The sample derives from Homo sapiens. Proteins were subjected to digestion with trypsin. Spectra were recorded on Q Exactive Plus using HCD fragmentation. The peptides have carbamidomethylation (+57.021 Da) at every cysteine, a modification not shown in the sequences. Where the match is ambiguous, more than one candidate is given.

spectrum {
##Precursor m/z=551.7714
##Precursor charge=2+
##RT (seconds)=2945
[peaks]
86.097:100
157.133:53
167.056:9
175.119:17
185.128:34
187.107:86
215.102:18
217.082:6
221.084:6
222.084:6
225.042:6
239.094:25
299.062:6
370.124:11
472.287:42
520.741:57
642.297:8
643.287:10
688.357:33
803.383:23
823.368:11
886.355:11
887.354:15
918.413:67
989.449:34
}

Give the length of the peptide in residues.
A total of 10 residues.

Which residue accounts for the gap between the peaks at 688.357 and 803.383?
The separation is 115.026, consistent with aspartate (D) at residue mass 115.027.

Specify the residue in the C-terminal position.
R, that is, arginine.

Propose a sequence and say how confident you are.
LADDSEPTVR
Estimated confidence: high
Alternative assignments: none

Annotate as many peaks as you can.
m/z 86.097: imm. L/I
m/z 157.133: a2
m/z 175.119: y1
m/z 185.128: b2
m/z 217.082: int SE
m/z 472.287: y4
m/z 688.357: y6
m/z 803.383: y7
m/z 918.413: y8
m/z 989.449: y9

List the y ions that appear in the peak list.
y1, y4, y6, y7, y8 and y9.

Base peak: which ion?
What appears at m/z 86.097 is imm. L/I, namely the immonium ion of leucine or isoleucine.

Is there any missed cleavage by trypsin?
Count: 0.